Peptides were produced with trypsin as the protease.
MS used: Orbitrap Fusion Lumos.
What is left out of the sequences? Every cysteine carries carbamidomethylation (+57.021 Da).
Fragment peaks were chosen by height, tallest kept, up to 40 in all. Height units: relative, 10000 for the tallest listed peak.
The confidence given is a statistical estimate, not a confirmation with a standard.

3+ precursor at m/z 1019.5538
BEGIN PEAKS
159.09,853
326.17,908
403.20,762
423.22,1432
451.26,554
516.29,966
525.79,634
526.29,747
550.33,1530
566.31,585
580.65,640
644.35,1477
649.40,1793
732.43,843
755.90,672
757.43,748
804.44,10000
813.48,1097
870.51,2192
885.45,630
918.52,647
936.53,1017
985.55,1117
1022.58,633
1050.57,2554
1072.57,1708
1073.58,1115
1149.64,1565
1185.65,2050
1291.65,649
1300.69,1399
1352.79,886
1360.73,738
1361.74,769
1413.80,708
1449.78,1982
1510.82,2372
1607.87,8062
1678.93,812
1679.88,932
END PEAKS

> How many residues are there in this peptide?
Residue count: 28.

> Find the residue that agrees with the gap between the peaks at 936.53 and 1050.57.
The two peaks differ by 114.04; this matches asparagine (N), residue mass 114.04.

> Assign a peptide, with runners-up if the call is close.
- LSIHVVTWNVASAAPPLDLSDLLQLNNR	secure, 99%

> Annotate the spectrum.
159.09 = imm W | 326.17 = int PLD | 403.20 = y3 | 423.22 = int PPLD | 451.26 = b4 | 516.29 = y4 | 525.79 = b9^2 | 526.29 = int PLDLS | 550.33 = b5 | 566.31 = b10-18^2 | 644.35 = y5 | 649.40 = b6 | 732.43 = b7-18 | 755.90 = y13^2 | 757.43 = y6 | 804.44 = y14^2 | 870.51 = y7 | 918.52 = b8-18 | 936.53 = b8 | 985.55 = y8 | 1022.58 = a9 | 1050.57 = b9 | 1072.57 = y9 | 1149.64 = b10 | 1185.65 = y10 | 1300.69 = y11 | 1360.73 = b13-18 | 1361.74 = b13-17 | 1449.78 = b14 | 1510.82 = y13 | 1607.87 = y14 | 1678.93 = y15

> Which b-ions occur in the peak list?
b4, b5, b6, b8, b9, b10 and b14.